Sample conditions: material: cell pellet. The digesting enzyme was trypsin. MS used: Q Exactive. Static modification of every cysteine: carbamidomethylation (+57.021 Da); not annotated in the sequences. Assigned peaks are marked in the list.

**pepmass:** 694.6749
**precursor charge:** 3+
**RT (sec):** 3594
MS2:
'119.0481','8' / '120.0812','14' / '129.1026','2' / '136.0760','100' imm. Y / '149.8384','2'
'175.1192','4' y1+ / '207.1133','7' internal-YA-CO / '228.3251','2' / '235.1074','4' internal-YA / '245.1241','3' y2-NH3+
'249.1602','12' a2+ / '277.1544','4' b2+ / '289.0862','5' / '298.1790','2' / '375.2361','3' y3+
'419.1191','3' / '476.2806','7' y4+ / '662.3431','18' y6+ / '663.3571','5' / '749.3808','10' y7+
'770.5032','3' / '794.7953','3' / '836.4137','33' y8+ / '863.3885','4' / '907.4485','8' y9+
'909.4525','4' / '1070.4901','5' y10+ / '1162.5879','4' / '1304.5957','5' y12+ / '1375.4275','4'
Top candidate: YLGETTLYAYASSGETISR (near certain, 99%)
Theoretical neutral mass: 2080.9953 Da
Share of listed intensity explained: 77%
Cleavages seen: 10 of 18
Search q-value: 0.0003
Source protein: Lipoprotein (HMPREF9195_00358, A0AA87NT64)
Measured neutral mass: 2081.003 Da